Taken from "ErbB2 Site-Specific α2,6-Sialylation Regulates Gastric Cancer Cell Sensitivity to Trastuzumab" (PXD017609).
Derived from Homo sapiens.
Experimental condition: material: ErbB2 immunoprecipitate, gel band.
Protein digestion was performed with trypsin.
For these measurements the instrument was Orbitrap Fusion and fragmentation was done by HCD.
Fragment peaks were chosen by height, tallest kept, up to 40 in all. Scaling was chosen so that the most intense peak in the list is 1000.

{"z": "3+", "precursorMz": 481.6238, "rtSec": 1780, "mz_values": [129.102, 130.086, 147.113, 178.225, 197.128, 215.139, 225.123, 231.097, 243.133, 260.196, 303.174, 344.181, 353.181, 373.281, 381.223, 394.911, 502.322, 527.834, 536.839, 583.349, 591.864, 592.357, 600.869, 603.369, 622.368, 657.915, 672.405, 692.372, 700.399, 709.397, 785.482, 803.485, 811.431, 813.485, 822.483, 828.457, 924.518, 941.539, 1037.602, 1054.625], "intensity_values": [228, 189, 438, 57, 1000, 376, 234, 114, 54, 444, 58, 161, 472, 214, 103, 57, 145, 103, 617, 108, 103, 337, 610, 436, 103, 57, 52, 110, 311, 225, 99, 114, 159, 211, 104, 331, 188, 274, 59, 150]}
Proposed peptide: ELQLRSLTEILK
Match confidence: very high
Modifications: none | Elemental formula: C64H115N17O20 | Theoretical neutral mass: 1441.8504 Da | Mass error: -0.6 ppm | Share of listed intensity explained: 69% | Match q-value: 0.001 | Protein match: Receptor tyrosine-protein kinase erbB-2 (ERBB2, P04626) | Species: Homo sapiens | Neutral mass: 1441.850 Da
Fragment ions: [(147.113, "y1"), (260.196, "y2"), (373.281, "y3"), (502.322, "y4"), (603.369, "y5"), (803.485, "y7"), (536.839, "y9²⁺"), (600.869, "y10²⁺"), (243.133, "b2"), (941.539, "b8"), (129.102, "y1-H2O"), (130.086, "y1-NH3"), (785.482, "y7-H2O"), (527.834, "y9-H2O²⁺"), (591.864, "y10-H2O²⁺"), (592.357, "y10-NH3²⁺"), (225.123, "b2-H2O"), (353.181, "b3-H2O"), (622.368, "b5-H2O"), (709.397, "b6-H2O"), (822.483, "b7-H2O"), (924.518, "b8-NH3"), (215.139, "a2"), (231.097, "int. TE"), (344.181, "int. LTE")]